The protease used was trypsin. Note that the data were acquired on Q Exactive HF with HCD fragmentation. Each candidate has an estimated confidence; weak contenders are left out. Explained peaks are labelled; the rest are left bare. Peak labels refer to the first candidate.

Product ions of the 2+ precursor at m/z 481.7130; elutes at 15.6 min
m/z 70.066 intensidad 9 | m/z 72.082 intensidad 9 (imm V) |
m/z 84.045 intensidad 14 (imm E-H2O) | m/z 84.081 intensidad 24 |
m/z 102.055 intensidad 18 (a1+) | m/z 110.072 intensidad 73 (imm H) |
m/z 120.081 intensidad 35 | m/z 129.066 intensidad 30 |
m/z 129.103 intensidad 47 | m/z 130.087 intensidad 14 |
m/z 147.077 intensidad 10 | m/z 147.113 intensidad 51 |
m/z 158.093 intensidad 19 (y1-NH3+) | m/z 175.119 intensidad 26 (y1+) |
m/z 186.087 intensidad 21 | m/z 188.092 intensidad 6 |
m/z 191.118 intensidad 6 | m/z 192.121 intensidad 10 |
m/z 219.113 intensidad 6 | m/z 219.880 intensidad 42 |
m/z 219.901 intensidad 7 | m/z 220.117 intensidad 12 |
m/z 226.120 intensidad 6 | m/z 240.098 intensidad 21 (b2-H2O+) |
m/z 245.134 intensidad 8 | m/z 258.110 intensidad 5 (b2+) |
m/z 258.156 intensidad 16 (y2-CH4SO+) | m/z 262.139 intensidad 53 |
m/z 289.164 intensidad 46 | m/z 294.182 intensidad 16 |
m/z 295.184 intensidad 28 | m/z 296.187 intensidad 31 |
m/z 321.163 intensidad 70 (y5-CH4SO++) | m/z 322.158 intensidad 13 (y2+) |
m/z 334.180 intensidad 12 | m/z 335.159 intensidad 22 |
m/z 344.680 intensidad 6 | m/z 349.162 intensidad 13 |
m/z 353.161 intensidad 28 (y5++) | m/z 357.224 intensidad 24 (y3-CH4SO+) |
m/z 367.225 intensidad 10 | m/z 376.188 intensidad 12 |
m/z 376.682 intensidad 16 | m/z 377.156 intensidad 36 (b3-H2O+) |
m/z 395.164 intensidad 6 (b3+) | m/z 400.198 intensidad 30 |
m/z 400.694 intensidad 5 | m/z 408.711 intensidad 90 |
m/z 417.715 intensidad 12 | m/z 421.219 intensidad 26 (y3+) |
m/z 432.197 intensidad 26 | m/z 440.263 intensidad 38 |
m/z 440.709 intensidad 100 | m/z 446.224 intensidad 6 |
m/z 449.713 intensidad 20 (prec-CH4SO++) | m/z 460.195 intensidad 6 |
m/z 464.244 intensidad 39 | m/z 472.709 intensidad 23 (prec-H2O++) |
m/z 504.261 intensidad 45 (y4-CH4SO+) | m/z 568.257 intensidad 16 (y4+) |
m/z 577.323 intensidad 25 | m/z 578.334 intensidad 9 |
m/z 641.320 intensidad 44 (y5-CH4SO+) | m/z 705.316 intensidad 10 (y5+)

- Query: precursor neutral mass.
  The value is 961.411 Da, the product of (m/z − 1.00728) and 2.

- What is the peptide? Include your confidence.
  EQHM(+15.99)VM(+15.99)R
Probability correct: 99%

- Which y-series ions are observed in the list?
  y1, y2, y3, y4 and y5.

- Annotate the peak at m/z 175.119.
  The ion at m/z 175.119 is y1+, corresponding to the last residue (R), charge 1+.